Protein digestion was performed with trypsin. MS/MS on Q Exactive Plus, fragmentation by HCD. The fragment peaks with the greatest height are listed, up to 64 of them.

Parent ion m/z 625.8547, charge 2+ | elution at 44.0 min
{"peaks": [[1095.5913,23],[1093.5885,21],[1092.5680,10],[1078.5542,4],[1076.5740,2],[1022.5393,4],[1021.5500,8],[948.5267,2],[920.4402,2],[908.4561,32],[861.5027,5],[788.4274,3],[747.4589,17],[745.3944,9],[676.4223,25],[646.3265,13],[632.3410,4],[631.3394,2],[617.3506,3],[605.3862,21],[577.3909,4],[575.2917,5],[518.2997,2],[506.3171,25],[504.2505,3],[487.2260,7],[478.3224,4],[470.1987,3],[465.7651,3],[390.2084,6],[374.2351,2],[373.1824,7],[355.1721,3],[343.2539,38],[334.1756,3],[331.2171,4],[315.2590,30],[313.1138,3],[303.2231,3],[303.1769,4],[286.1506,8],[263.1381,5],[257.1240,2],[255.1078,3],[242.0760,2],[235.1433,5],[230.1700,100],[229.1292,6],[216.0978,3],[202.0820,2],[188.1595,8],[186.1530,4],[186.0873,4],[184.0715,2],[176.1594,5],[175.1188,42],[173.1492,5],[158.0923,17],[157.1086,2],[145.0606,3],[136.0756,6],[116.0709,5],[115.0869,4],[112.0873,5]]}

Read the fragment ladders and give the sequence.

From precursor m/z 625.8547 and charge 2+, the neutral mass comes to 1249.695 Da.

Starting from water plus a proton (19.018), the y series reads from the C-terminus:
y1 175.1188: +156.1010 = R
y 303.1769: +128.0581 = possibly Q, or A + G (order not shown)
y 390.2084: +87.0315 = S
y 504.2505: +114.0421 = N
y 575.2917: +71.0412 = A
y 646.3265: +71.0348 = A
y 745.3944: +99.0679 = V
y 908.4561: +163.0617 = Y
Gap from the last y ion to MH+: 342.25 = L/I with the terminal +229.16

Take a proton (1.007) as the start and read the b series from the N-terminus:
b1 343.2539: +342.2466 = L/I with the terminal +229.16
b2 506.3171: +163.0632 = Y
b3 605.3862: +99.0691 = V
b4 676.4223: +71.0361 = A
b5 747.4589: +71.0366 = A
b6 861.5027: +114.0438 = N
b7 948.5267: +87.0240 = S
Step from the final b ion to the whole peptide (MH+ - H2O): 284.16 = possibly Q + R (order not shown)

Result: (tmt)-LYVAANS[128.0581]R, incomplete where a mass is shown. L is written for L/I.

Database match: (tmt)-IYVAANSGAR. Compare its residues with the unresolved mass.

- GA: calculated 128.059, observed 128.0581
Its calculated mass is 1249.698 Da, and the precursor gives 1249.695.

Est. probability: 99%
Peak assignments: {"immonium R-NH3": 112.0873, "immonium Y": 136.0756, "internal SG": 145.0606, "y1-H2O": 157.1086, "y1-NH3": 158.0923, "y1": 175.1188, "internal NS-H2O": 184.0715, "internal AN": 186.0873, "internal NS": 202.0820, "internal SGA": 216.0978, "y2-NH3": 229.1292, "cleaved tag": 230.1700, "internal YV-CO": 235.1433, "internal AAN": 257.1240, "internal YV": 263.1381, "y3-NH3": 286.1506, "y3": 303.1769, "a1": 315.2590, "internal YVA": 334.1756, "b1": 343.2539, "y4-NH3": 373.1824, "y4": 390.2084, "a2": 478.3224, "y5-NH3": 487.2260, "y5": 504.2505, "b2": 506.3171, "y6": 575.2917, "a3": 577.3909, "b3": 605.3862, "y7": 646.3265, "b4": 676.4223, "y8": 745.3944, "b5": 747.4589, "b6": 861.5027, "y9": 908.4561, "b7": 948.5267}